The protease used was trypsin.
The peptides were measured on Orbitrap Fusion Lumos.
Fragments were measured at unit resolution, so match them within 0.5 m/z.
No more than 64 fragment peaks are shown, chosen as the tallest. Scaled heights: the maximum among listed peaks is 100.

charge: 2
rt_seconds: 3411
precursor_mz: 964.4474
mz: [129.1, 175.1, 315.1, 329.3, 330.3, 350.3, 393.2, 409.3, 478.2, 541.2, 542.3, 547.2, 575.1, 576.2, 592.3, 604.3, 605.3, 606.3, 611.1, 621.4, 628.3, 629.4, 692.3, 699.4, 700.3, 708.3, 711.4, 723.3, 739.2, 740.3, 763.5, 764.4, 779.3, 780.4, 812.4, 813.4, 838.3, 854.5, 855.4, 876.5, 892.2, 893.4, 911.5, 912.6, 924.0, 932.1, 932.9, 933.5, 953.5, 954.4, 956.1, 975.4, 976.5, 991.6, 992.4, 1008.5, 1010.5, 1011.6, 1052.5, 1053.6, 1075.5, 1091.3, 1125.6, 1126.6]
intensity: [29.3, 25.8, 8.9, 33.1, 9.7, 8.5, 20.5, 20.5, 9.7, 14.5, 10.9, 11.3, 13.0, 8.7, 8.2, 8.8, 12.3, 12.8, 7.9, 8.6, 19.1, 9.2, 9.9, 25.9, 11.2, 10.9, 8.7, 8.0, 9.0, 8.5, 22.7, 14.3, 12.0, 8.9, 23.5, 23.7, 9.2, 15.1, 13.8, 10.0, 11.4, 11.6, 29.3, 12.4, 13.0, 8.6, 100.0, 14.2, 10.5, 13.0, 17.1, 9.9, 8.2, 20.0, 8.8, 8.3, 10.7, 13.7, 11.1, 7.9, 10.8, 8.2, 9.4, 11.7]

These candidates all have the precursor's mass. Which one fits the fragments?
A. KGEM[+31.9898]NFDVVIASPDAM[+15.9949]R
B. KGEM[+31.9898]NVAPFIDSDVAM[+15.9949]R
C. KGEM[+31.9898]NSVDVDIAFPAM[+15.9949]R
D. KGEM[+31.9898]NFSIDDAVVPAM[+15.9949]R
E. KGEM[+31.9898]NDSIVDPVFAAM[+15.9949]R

Option A. Matched b and y ions per candidate: 14 for A, 5 for B, 10 for C, 6 for D and 6 for E.

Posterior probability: 85%
Peak assignments: 175.1 [y1], 315.1 [b3], 393.2 [y3], 478.2 [b4], 592.3 [b5], 605.3 [y5], 692.3 [y6], 711.4 [a6], 739.2 [b6], 763.5 [y7], 764.4 [y7 M+1], 854.5 [b7], 876.5 [y8], 953.5 [b8], 975.4 [y9], 1052.5 [b9], 1053.6 [b9 M+1]